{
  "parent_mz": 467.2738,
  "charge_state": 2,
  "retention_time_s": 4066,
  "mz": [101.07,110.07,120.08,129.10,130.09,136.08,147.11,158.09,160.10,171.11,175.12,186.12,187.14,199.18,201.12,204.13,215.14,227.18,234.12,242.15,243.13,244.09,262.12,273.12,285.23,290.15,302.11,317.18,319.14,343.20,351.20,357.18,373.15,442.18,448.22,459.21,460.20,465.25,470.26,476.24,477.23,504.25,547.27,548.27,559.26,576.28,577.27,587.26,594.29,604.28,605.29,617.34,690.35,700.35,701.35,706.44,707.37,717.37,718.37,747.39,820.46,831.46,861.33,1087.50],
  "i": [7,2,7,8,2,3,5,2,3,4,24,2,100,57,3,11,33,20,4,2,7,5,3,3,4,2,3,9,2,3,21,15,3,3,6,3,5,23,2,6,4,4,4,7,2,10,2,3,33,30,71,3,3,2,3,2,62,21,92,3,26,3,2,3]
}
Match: ILIENFGK
Confidence in the match: 0.50
Alternative assignments: ILLENFGK (prob. 0.50)
I/L variants: identical fragment masses.
Matched peaks (first sequence): 120.08 -> imm. F, 129.10 -> y1-H2O, 130.09 -> y1-NH3, 147.11 -> y1, 186.12 -> y2-H2O, 199.18 -> a2, 204.13 -> y2, 227.18 -> b2, 319.14 -> NFG internal, 351.20 -> y3, 357.18 -> IEN internal, 448.22 -> y4-NH3, 465.25 -> y4, 470.26 -> LIEN internal, 504.25 -> IENF internal, 576.28 -> y5-H2O, 594.29 -> y5, 690.35 -> y6-NH3, 707.37 -> y6, 820.46 -> y7

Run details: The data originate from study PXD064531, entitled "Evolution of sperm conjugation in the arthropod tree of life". Digestion protease: trypsin. The peptides were measured on Orbitrap Fusion Lumos.